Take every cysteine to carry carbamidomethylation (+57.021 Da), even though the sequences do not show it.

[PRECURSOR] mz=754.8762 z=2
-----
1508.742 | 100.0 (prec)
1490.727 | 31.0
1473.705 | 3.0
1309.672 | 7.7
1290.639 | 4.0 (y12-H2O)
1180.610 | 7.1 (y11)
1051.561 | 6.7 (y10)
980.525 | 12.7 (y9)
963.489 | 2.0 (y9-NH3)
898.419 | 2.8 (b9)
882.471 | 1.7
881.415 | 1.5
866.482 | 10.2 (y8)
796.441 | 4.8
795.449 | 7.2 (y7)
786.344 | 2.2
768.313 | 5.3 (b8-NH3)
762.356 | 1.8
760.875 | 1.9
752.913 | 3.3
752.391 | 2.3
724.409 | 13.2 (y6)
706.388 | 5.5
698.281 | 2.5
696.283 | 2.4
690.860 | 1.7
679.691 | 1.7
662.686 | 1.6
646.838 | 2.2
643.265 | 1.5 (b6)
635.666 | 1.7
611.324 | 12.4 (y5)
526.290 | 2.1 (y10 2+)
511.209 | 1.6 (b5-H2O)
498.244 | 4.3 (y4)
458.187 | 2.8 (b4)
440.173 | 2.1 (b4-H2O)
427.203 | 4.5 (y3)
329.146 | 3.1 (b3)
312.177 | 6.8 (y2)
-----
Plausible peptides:
* EAQEANAAILADHR 99%
PTMs: none
Elemental formula: C62H101N21O23
Precursor mass error: -0.0 ppm
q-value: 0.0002
Protein match: Uveal autoantigen with coiled-coil domains and ankyrin repeats (Uaca, Q8CGB3)
Position in protein: 943-956
Taxon: Mus musculus
Neutral mass: 1507.738 Da

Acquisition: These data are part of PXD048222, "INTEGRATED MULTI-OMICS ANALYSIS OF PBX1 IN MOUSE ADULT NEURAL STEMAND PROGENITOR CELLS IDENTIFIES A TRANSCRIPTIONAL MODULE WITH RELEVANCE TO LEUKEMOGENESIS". Sample from Mus musculus. Proteins were subjected to digestion with trypsin. Instrument for these spectra: timsTOF Pro 2. Note that fragments of known charge are reported as if singly charged.